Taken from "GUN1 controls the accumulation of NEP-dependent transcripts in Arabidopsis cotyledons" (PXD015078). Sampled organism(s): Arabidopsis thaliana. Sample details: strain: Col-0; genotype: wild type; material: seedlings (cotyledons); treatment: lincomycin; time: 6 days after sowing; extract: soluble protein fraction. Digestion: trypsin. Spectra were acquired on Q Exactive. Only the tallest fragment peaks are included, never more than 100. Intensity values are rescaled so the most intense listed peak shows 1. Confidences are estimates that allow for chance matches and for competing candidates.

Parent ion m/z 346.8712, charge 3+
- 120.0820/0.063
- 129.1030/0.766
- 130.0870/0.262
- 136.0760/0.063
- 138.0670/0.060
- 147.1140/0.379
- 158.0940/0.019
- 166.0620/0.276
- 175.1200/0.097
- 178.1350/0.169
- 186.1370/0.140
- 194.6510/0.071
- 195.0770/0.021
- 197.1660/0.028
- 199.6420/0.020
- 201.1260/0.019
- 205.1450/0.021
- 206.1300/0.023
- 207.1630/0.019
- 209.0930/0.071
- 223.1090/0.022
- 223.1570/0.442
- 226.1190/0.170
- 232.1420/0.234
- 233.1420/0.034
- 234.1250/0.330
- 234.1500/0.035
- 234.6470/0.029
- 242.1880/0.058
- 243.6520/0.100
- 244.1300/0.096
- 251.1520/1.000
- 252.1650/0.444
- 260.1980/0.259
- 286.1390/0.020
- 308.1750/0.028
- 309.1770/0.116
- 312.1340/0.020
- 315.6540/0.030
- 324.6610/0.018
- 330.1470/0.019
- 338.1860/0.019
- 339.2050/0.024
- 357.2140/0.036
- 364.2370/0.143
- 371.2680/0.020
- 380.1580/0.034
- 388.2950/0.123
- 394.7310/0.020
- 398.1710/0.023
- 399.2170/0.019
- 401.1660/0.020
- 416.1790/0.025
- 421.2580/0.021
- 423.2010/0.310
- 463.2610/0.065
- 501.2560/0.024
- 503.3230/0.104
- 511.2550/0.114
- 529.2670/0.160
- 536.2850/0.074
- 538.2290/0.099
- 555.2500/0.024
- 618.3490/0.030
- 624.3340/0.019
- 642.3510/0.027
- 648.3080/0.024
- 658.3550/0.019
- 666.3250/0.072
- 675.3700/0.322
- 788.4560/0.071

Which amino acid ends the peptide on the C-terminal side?
Lysine (K).

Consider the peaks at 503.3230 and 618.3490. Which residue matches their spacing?
The match is aspartate (D): gap 115.0260, residue mass 115.0269.

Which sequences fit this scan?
{"LHLGDDKLK": "99%"}

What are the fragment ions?
y1	147.1140
y2	260.1980
y3	388.2950
y3++	194.6510
y4	503.3230
y4++	252.1650
y5	618.3490
y6	675.3700
y6++	338.1860
y7	788.4560
y7++	394.7310
y8++	463.2610
y8+++	309.1770
b2	251.1520
b3	364.2370
b4	421.2580
b5	536.2850
y1-H2O	129.1030
y1-NH3	130.0870
y2-H2O	242.1880
y3-NH3	371.2680
y3-NH3++	186.1370
y4-NH3++	243.6520
b2-H2O	233.1420
a2	223.1570
int. DK	244.1300
int. LGD	286.1390
int. HLG	308.1750
int. DKL	357.2140
int. LGDD	401.1660
int. GDDK	416.1790
int. HLGD	423.2010